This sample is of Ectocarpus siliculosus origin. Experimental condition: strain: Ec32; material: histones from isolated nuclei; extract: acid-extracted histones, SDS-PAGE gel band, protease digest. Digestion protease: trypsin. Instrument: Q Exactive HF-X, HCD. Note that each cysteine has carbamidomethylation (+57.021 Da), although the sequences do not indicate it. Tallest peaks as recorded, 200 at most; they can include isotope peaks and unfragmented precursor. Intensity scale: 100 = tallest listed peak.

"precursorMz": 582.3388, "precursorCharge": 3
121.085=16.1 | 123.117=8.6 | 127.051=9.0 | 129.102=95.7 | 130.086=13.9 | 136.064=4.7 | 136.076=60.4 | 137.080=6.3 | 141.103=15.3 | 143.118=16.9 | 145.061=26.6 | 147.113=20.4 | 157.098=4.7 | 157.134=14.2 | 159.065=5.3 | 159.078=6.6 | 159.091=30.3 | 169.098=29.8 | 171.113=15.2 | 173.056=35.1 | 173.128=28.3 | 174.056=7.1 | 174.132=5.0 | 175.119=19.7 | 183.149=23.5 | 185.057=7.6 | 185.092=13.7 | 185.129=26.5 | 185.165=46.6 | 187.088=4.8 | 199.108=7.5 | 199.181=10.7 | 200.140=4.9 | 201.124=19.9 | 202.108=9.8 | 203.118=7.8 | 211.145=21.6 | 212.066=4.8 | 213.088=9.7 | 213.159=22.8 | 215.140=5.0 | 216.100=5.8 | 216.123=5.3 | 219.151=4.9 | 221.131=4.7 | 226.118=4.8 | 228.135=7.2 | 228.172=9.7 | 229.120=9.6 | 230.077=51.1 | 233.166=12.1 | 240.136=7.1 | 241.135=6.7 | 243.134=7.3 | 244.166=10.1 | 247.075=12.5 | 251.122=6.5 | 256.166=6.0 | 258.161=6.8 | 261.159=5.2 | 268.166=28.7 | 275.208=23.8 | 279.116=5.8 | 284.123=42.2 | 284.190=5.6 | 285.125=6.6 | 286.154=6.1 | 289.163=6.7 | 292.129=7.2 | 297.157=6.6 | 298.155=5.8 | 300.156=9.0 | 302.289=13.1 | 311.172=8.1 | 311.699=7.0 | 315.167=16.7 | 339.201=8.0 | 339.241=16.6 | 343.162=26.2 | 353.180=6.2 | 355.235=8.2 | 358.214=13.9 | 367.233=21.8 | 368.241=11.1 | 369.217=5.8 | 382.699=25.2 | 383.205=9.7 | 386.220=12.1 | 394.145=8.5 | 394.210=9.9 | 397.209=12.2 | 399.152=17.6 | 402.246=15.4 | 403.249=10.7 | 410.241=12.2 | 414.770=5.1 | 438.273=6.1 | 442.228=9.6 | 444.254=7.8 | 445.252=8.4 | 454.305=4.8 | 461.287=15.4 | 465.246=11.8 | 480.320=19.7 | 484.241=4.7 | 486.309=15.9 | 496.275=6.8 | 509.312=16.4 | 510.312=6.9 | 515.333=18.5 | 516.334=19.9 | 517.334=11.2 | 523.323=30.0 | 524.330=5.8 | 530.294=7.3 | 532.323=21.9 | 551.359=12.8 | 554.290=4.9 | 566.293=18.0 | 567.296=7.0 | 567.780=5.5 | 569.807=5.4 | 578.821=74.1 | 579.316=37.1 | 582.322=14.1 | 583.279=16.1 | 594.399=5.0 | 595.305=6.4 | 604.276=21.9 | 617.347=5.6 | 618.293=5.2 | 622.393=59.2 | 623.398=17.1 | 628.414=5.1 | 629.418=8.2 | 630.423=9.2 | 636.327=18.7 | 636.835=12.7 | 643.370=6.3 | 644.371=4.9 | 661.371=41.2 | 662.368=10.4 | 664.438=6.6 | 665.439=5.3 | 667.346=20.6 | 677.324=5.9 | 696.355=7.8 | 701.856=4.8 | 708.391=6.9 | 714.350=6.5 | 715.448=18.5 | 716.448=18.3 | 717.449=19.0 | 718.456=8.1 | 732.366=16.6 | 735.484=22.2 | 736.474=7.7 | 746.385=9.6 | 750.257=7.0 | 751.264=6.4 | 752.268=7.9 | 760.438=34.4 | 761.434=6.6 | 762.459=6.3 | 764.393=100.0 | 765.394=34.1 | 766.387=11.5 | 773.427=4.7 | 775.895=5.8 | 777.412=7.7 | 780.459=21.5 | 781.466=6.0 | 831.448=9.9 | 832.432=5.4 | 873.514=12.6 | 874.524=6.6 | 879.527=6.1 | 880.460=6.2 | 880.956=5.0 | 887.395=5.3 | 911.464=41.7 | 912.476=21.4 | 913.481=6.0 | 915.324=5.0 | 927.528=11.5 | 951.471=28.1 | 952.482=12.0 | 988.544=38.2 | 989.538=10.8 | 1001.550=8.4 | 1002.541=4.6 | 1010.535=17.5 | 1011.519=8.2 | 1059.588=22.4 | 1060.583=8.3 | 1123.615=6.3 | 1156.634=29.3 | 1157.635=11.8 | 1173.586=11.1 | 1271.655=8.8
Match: IAAPAVVLVFPTTAGW[Trp->Kynurenin]K
Confidence: 0.90
Could also be: nothing close
Mods: oxidation to kynurenine on W16 | Precursor mass error: +1.3 ppm | Explained intensity: 28% | Bonds covered: 13 of 16 | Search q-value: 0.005 | Protein match: Insulysin isoform 1 (Esi_1103_0001, D7FHU5) | Position in protein: 121-137 | Neutral mass: 1743.995 Da
Fragment matches: 147.113 (y1) | 169.098 (y2^2) | 394.210 (y3) | 465.246 (y4) | 566.293 (y5) | 667.346 (y6) | 764.393 (y7) | 382.699 (y7^2) | 911.464 (y8) | 1010.535 (y9) | 1123.615 (y10) | 185.129 (b2) | 256.166 (b3) | 523.323 (b6) | 622.393 (b7) | 735.484 (b8) | 129.102 (y1-18) | 130.086 (y1-17) | 746.385 (y7-18) | 157.134 (a2) | 228.172 (a3) | 594.399 (a7) | 240.136 (internal AAP) | 268.166 (internal PAV) | 300.156 (internal PTT) | 311.172 (internal AAPA) | 339.201 (internal APAV) | 367.233 (internal PAVV) | 480.320 (internal PAVVL) | 618.293 (internal PTTAGW[Trp->Kynurenin]) | 159.091 (imm(W)) | 524.330 (b6 isotope) | 567.296 (y5 isotope) | 623.398 (b7 isotope) | 765.394 (y7 isotope)